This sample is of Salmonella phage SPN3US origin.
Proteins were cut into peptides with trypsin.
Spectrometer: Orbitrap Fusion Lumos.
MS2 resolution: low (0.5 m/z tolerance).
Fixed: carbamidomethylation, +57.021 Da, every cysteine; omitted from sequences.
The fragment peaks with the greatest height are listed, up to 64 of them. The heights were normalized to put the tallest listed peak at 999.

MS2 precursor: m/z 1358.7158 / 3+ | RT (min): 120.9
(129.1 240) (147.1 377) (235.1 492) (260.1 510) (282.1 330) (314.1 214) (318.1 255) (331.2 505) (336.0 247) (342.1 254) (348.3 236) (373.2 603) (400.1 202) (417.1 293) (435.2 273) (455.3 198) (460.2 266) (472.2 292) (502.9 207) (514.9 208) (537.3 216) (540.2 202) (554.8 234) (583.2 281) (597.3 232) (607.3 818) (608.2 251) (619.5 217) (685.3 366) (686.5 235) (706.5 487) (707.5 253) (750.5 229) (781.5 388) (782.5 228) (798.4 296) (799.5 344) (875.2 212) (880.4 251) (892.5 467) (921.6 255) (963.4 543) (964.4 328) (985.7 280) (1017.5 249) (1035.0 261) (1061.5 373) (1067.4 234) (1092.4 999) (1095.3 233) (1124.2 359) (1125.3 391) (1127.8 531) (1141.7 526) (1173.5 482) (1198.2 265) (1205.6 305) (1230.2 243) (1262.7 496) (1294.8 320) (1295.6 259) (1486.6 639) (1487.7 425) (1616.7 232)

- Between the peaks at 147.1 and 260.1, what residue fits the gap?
  Gap: 113.0 | Match: leucine or isoleucine (L/I) | Residue mass: 113.1

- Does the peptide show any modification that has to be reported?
  Yes, the peptide is modified: oxidation on M2 and oxidation on M7.

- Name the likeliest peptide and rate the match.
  {"SM[Oxidation]TVTTM[Oxidation]GQRPTKPLPFQVNVIEPAILEAGEVFEAIK": "firm, 99%"}

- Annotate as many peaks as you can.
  {"1092.4": "y(10)", "607.3": "y(5)", "1486.6": "y(14)", "963.4": "y(9)", "260.1": "y(2)", "331.2": "y(3)", "235.1": "b(2)", "706.5": "y(6)", "1173.5": "b(21)²⁺", "892.5": "y(8)", "1487.7": "y(14) iso1", "1125.3": "b(10)", "147.1": "y(1)", "1061.5": "b(29)³⁺", "1124.2": "b(20)²⁺", "964.4": "y(9) iso1", "1294.8": "b(23)²⁺", "1205.6": "y(11)", "417.1": "b(4)-H2O", "435.2": "b(4)", "460.2": "y(4)", "1198.2": "y(22)-H2O²⁺", "318.1": "b(3)-H2O", "707.5": "y(6) iso1", "608.2": "y(5) iso1", "880.4": "b(16)²⁺", "1017.5": "b(18)²⁺", "336.0": "b(3)", "1230.2": "b(22)²⁺", "129.1": "y(1)-H2O", "1067.4": "b(19)²⁺", "314.1": "y(3)-NH3"}

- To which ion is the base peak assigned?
  m/z 1092.4 is assigned as y(10), that is, the last 10 residues (EAGEVFEAIK), charge 1+.

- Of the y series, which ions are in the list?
  y1, y2, y3, y4, y5, y6, y8, y9, y10, y11 and y14.